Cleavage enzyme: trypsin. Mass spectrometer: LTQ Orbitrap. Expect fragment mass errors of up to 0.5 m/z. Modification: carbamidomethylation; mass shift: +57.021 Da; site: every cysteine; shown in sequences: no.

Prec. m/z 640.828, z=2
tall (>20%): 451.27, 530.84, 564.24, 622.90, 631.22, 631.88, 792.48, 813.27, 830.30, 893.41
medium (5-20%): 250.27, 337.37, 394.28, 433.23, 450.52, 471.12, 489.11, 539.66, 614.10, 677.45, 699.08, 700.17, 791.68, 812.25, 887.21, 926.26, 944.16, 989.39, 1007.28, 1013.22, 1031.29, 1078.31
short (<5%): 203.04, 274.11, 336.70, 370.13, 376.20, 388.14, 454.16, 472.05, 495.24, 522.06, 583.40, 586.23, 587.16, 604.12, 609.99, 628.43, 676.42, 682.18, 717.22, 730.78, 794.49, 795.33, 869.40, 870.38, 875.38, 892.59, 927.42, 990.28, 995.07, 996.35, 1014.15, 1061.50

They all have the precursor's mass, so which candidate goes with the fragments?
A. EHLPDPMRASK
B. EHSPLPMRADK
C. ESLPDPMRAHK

B, peptide EHSPLPMRADK. Totals of matched b and y ions: 3 for A, 8 for B and 2 for C.

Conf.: 85%
Fragment annotation: y4 at 489.11 | y6 at 717.22 | y7 at 830.30 | b4 at 451.27 | b5 at 564.24 | b7 at 792.48 | y4-H2O at 471.12 | y7-NH3 at 813.27 | b4-H2O at 433.23 | p-H2O²⁺ at 631.88 | y4-H2O M+1 at 472.05